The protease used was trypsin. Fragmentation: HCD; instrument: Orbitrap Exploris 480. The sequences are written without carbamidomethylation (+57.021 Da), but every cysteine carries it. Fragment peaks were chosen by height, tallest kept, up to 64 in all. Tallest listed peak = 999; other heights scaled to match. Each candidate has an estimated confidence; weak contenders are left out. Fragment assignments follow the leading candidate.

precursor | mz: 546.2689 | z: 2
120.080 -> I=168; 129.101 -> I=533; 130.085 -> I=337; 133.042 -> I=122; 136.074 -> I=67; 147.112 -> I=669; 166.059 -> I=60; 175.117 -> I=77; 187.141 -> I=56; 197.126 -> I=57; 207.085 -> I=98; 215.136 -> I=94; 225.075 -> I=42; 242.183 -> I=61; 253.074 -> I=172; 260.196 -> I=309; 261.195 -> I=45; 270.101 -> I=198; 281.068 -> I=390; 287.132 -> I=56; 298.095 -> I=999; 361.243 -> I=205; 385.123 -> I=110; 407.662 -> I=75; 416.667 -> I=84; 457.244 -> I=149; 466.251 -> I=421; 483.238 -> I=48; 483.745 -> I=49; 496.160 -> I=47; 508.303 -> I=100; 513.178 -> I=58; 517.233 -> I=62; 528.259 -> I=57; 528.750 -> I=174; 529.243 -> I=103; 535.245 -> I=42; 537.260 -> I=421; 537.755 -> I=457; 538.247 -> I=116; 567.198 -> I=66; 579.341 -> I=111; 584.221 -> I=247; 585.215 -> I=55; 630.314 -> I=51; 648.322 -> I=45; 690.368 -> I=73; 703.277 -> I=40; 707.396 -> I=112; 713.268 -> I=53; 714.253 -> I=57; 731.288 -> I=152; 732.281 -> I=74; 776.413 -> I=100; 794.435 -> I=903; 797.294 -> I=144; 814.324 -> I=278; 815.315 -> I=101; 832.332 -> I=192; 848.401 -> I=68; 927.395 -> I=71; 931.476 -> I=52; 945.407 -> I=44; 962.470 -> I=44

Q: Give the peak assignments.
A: y1 +K at 147.112 | y2 +L at 260.196 | y3 +T at 361.243 | y4 +F at 508.303 | y5 +A at 579.341 | y6 +Q at 707.396 | y7 +S at 794.435 | y8 +H at 931.476 | y8^2 at 466.251 | b2 +CH at 298.095 | b3 +S at 385.123 | b4 +Q at 513.178 | b5 +A at 584.221 | b6 +F at 731.288 | b7 +T at 832.332 | b7^2 at 416.667 | b8 +L at 945.407 | y1-H2O at 129.101 | y1-NH3 at 130.085 | y2-H2O at 242.183 | y6-NH3 at 690.368 | y7-H2O at 776.413 | y8-H2O^2 at 457.244 | b4-NH3 at 496.160 | b5-NH3 at 567.198 | b6-H2O at 713.268 | b6-NH3 at 714.253 | b7-H2O at 814.324 | b7-NH3 at 815.315 | b7-H2O^2 at 407.662 | b8-H2O at 927.395 | a1 at 133.042 | a2 at 270.101 | precursor-H2O^2 at 537.260 | precursor-NH3^2 at 537.755 | internal TL-CO at 187.141 | internal TL-H2O at 197.126 | internal TL at 215.136 | internal SQA at 287.132 | immonium F at 120.080

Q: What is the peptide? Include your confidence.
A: CHSQAFTLK
Certainty: firm, 99%
Lower-ranked matches: none

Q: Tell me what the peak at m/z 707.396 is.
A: m/z 707.396 = y6; the last 6 residues (QAFTLK), charge 1+.